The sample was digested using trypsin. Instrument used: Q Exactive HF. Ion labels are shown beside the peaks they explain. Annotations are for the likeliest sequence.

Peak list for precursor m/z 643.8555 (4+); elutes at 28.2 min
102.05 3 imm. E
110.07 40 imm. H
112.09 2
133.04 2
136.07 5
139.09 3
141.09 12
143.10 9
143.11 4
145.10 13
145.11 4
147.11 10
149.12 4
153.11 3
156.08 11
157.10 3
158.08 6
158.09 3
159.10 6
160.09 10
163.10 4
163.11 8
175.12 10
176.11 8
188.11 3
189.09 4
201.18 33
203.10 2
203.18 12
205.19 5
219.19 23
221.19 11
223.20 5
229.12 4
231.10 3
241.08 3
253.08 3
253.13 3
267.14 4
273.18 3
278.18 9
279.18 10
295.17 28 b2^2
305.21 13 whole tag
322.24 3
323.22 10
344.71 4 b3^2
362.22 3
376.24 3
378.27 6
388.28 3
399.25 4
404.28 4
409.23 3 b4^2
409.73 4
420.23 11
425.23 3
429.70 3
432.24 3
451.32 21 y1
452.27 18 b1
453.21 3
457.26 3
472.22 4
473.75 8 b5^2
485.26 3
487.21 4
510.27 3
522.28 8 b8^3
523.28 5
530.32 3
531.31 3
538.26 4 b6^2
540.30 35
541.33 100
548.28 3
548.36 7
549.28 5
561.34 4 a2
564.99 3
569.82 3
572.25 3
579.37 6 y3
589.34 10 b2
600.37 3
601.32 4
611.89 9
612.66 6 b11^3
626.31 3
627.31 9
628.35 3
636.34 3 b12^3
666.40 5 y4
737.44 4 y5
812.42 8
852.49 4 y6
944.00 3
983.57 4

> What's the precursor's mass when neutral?
The m/z less the proton mass (1.00728), all multiplied by 4, is 2571.393 Da.

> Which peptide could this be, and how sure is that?
- (+304.21)-FHVEEEGK(+304.21)GVDASGAK(+304.21) | 0.99